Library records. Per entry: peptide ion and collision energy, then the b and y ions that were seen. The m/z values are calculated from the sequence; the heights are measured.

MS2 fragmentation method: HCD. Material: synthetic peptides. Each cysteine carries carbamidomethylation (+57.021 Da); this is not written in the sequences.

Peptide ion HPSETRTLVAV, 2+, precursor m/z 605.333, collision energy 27
118.0863 35 y1
189.1234 117 y2
235.1190 999 b2
288.1918 20 y3
322.1510 12 b3
401.2758 5 y4
405.1987 10 b7++
451.1936 15 b4
461.7407 55 b8++
488.2771 18 y9++
511.2749 199 b9++
536.8035 812 y10++
546.7935 265 b10++
658.4246 14 y6
708.3423 7 b6
759.4723 105 y7
888.5149 116 y8
922.4741 15 b8
975.5469 739 y9
1021.5425 39 b9
1072.5997 951 y10
1092.5796 11 b10

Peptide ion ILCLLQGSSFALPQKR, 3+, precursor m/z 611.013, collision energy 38
175.1190 885 y1
216.1399 43 y3++
227.1754 366 b2
264.6663 49 y4++
303.2139 159 y2
387.2061 547 b3
473.7771 49 y8++
500.2901 47 b4
528.3253 999 y4
545.8038 104 y10++
666.3751 77 y12++
712.4464 349 y6
859.5148 166 y7
946.5469 176 y8
1033.5789 105 y9
1090.6003 324 y10
1218.6589 144 y11
1331.7430 107 y12

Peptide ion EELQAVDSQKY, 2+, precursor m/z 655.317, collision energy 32
182.0812 125 y1
259.0925 999 b2
310.1761 598 y2
372.1765 150 b3
438.2347 69 y3
500.2351 59 b4
525.2667 340 y4
526.2745 87 y9++
571.2722 69 b5
640.2937 527 y5
739.3621 482 y6
810.3992 819 y7
938.4578 242 y8
1051.5419 196 y9

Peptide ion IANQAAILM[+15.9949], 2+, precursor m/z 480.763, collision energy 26
166.0532 999 y1
185.1284 66 b2
279.1373 436 y2
299.1714 21 b3
392.2214 97 y3
427.2299 37 b4
463.2585 47 y4
498.2671 69 b5
534.2956 27 y5
569.3042 158 b6
662.3542 18 y6
682.3882 295 b7
776.3971 22 y7
795.4723 103 b8

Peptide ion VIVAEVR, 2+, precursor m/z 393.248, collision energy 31
175.1190 99 y1
213.1598 223 b2
274.1874 179 y2
287.1714 12 y5++
312.2282 12 b3
403.2299 49 y3
474.2671 256 y4
573.3355 999 y5
686.4196 118 y6

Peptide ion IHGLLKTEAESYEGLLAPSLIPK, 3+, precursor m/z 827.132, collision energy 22
147.1128 26 y1
244.1656 514 y2
251.1503 100 b2
357.2496 62 y3
421.2558 27 b4
534.3398 46 b5
546.8060 27 b10++
590.3220 60 b11++
654.4185 687 y6
671.8537 112 b12++
725.4556 686 y7
736.3750 430 b13++
764.8857 360 b14++
821.4278 999 b15++
838.5397 565 y8
877.9698 763 b16++
913.4883 641 b17++
951.6237 84 y9
1005.5308 18 b19++
1008.6452 319 y10
1030.0697 17 y19++
1062.0728 78 b20++
1086.6117 14 y20++
1092.6047 44 b10
1115.1224 104 y21++
1118.6149 379 b21++
1137.6877 104 y11
1179.6368 17 b11
1300.7511 25 y12
1342.7002 26 b12
1387.7832 20 y13

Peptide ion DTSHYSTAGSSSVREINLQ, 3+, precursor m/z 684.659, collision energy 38
147.0764 999 y1
217.0819 58 b2
260.1605 157 y2
441.1729 395 b4
604.2361 194 b5
691.2682 83 b6
718.8237 30 b14++
772.4312 39 y6
783.3450 86 b15++
792.3159 39 b7
839.8870 29 b16++
863.3530 24 b8
871.4996 36 y7
896.9084 81 b17++
920.3745 40 b9
958.5316 44 y8
1045.5636 19 y9

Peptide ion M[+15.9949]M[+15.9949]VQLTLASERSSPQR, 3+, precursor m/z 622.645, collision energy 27
175.1190 50 y1
295.0781 243 b2
365.7014 11 y6++
394.1465 116 b3
400.2303 7 y3
473.7387 36 y8++
509.2572 65 y9++
522.2051 35 b4
565.7993 95 y10++
574.2944 59 y5
616.3231 381 y11++
635.2891 20 b5
672.8651 467 y12++
730.3954 7 y6
736.8944 999 y13++
786.4286 957 y14++
849.4209 6 b7
859.9464 81 y15++

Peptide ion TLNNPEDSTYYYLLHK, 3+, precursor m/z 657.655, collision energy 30
147.1128 65 y1
215.1390 369 b2
284.1717 236 y2
329.1819 94 b3
337.2052 10 y5++
397.2558 125 y3
418.7369 50 y6++
443.2249 93 b4
500.2686 48 y7++
510.3398 159 y4
550.7924 20 y8++
594.3084 32 y9++
651.8219 45 y10++
673.4032 249 y5
716.3432 34 y11++
764.8696 999 y12++
784.3472 26 b7
821.8910 98 y13++
836.4665 321 y6
871.3792 53 b8
878.9125 89 y14++
972.4269 9 b9
999.5298 188 y7
1100.5775 81 y8
1135.4902 9 b10
1187.6095 106 y9
1302.6365 132 y10
1431.6791 55 y11
1528.7318 99 y12